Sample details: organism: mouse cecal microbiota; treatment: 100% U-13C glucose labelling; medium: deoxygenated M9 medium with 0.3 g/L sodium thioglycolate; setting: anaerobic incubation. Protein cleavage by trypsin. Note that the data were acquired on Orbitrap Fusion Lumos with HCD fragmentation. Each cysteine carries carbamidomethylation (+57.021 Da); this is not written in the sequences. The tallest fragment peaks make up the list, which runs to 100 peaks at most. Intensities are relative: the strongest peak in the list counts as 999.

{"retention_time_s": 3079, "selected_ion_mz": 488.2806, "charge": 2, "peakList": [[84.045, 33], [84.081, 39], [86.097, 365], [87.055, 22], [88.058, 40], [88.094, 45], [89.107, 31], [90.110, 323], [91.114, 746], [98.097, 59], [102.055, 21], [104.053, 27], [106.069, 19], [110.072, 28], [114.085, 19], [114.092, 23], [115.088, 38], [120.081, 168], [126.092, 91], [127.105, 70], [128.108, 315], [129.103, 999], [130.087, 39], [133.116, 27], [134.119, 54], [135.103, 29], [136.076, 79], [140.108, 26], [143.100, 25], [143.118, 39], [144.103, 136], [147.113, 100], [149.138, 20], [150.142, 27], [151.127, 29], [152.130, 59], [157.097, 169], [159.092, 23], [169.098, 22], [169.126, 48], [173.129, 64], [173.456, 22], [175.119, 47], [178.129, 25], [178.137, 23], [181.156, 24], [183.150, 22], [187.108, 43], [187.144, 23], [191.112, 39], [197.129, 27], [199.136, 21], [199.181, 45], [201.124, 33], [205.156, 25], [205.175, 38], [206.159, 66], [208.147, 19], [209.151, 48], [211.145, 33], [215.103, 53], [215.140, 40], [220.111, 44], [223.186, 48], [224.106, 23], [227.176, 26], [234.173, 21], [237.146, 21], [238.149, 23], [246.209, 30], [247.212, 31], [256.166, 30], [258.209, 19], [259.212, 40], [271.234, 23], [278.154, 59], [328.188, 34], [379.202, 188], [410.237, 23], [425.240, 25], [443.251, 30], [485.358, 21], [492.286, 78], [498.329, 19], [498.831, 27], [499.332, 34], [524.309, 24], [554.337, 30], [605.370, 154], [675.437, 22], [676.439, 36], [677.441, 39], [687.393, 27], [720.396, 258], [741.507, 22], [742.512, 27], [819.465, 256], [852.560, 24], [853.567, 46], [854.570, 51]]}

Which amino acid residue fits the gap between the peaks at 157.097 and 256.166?
The peaks are 99.069 apart, matching valine (V) with residue mass 99.068.

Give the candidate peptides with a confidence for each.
{"GVVDLITMK": 0.99}

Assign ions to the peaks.
129.103	a2
86.097	imm. L/I
720.396	y6
819.465	y7
379.202	y3
157.097	b2
605.370	y5
147.113	y1
492.286	y4
278.154	y2
84.081	imm. K-NH3
130.087	y1-NH3
328.188	int. VDL
256.166	b3
443.251	int. DLIT
104.053	imm. M
410.237	y7++

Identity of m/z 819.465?
m/z 819.465 is due to y7, that is, the last 7 residues (VDLITMK), charge 1+.

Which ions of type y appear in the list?
y1, y2, y3, y4, y5, y6 and y7.

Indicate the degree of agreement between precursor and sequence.
The theoretical value, m/z 488.2808, yields a relative error of -0.4 ppm.